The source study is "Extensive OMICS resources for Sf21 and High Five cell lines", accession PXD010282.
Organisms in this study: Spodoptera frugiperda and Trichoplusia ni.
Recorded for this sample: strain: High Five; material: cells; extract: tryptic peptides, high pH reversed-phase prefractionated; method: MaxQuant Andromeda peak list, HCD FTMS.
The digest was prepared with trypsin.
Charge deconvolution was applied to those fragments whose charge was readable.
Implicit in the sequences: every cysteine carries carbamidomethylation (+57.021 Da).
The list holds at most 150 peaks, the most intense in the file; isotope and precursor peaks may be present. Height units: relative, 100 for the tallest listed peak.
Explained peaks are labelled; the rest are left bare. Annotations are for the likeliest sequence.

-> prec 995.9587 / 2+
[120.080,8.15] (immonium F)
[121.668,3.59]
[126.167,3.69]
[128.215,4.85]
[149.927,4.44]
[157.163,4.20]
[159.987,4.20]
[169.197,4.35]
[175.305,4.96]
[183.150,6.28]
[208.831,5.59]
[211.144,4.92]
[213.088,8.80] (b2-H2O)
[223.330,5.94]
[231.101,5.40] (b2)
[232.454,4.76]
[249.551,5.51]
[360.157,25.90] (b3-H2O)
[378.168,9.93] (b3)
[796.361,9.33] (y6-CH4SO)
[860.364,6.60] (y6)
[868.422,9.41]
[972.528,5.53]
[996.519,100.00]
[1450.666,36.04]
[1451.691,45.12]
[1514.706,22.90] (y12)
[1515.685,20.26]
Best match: ETFVPLTDIDYPYM(ox)RD
Match probability: 0.90
Modifications: oxidation on M14
Formula: C90H131N19O30S
Theoretical neutral mass: 1989.9030 Da
Precursor mass error: -0.1 ppm
Matched intensity: 25%
Bonds covered: 4 of 15
Source protein: Multifunctional fusion protein (LOC113493698, A0A7E5VGP8)
Organism: Trichoplusia ni
Residues the ladder does not order: E1-T2, P5-D10, Y11-D16